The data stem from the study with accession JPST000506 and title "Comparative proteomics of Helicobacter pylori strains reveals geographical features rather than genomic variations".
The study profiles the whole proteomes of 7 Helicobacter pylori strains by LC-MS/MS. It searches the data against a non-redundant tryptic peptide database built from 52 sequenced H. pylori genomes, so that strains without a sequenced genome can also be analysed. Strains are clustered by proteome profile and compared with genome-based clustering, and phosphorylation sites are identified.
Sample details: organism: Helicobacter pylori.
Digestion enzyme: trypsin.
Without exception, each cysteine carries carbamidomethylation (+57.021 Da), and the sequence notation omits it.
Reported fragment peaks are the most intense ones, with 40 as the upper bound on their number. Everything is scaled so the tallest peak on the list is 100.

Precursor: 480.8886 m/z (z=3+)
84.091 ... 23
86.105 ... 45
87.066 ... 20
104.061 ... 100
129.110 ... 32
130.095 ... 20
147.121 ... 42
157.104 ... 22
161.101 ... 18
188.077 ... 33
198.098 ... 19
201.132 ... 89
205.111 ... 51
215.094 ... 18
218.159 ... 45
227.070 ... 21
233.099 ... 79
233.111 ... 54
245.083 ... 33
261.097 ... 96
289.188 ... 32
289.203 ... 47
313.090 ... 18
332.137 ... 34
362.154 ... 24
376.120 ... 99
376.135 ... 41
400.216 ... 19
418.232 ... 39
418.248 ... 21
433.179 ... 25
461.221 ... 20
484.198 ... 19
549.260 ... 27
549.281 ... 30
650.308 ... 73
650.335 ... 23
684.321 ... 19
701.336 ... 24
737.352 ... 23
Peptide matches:
1. MEDLNTSTMEAAK (prob. 0.99)
Theoretical neutral mass: 1439.6272 Da | Error: +11.6 ppm | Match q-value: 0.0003 | From protein: Large ribosomal subunit protein uL11 (rplK, P66052) | Protein's organism: Helicobacter pylori | Observed mass: 1439.644 Da | Order taken from the database: M1-D3, L4-T6, A11-K13
Explained peaks:
376.12 → b3
233.10 → a2
650.31 → y6
418.23 → y4
289.19 → y3
549.26 → y5
433.18 → int(TMEA)
737.35 → y7
400.22 → y4-18